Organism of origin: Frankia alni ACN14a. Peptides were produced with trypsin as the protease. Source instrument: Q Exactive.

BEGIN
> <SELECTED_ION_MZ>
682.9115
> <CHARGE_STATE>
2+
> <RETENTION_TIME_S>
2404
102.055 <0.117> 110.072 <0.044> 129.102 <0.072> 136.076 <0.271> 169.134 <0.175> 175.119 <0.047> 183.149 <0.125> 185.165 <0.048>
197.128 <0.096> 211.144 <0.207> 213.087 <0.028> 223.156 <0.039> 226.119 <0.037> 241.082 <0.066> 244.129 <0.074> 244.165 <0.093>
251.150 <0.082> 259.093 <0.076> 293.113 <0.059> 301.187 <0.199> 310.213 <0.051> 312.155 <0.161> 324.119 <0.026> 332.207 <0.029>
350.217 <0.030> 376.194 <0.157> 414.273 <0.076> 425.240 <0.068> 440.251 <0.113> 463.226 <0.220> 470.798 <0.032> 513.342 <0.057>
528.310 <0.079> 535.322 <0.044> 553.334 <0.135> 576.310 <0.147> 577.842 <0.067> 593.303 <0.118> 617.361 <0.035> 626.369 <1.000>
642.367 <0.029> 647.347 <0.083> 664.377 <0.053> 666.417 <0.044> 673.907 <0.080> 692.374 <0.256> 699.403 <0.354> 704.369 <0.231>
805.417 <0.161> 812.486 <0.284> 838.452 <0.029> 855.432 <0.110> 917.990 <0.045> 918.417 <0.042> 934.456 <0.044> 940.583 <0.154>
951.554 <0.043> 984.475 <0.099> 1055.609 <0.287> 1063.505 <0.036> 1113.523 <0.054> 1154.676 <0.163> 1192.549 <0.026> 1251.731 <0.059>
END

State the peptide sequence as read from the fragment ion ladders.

With m/z 682.9115 and charge 2+, the precursor has a neutral mass of 1363.808 Da.

y series, read from the C-terminus, beginning at water plus a proton (19.018):
y2 244.165: +225.147 = perhaps K + P (order unknown)
y3 301.187: +57.022 = G
y4 414.273: +113.086 = L/I
y5 513.342: +99.069 = V
y? 699.403: +186.061 = perhaps W, or A + D, or E + G (order unknown)
y? 812.486: +113.083 = L/I
y? 940.583: +128.097 = K
y? 1055.609: +115.026 = D
y? 1154.676: +99.067 = V
y? 1251.731: +97.055 = P
From: last y ion; to: whole peptide (MH+); difference: 113.08 = L/I

b series, N-terminal residue first, counted from a proton (1.007):
b2 211.144: +210.137 = perhaps L/I + P (order unknown)
b3 310.213: +99.069 = V
b4 425.240: +115.027 = D
b5 553.334: +128.094 = K
b6 666.417: +113.083 = L/I
b? 951.554: +285.137 = perhaps E + R, or V + W (order unknown)

From these steps alone: LPVDKL<gap 186.061>VLG<gap 225.147>. L stands for leucine or isoleucine, which have the same mass.

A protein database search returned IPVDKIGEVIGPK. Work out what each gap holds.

GE accounts for the 186.061 gap (calc. 186.064).
PK accounts for the 225.147 gap (calc. 225.148).
Calculated mass 1363.808 Da; observed 1363.808 Da.

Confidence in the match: secure, 99%
Fragment assignments: y12++ at 626.37, y7 at 699.40, y10 at 1055.61, y8 at 812.49, b2 at 211.14, y3 at 301.19, int PV-CO at 169.13, y11 at 1154.68, int PVD at 312.16, y9 at 940.58, b5 at 553.33, a2 at 183.15, imm E at 102.06, int PVDK at 440.25, int PV at 197.13, y2 at 244.17, p-H2O++ at 673.91, y10++ at 528.31, y4 at 414.27, int DK at 244.13, y1-H2O at 129.10, b4 at 425.24, y11++ at 577.84, y12 at 1251.73, y5 at 513.34, b3 at 310.21, b5-H2O at 535.32, b6 at 666.42, b9 at 951.55, y12-H2O++ at 617.36, y9++ at 470.80
Likely interfering peptide: HLVENVYEEETGALSGSGR, 3+, precursor 683.00. Ions: y1 at 175.12, b2 at 251.15, b3 at 350.22, y4 at 376.19, y5 at 463.23, y6 at 576.31, b5 at 593.30, y7 at 647.35, b6 at 692.37, y8 at 704.37, y9 at 805.42, b7 at 855.43, y10 at 934.46, b8 at 984.48, y11 at 1063.51, b9 at 1113.52, y12 at 1192.55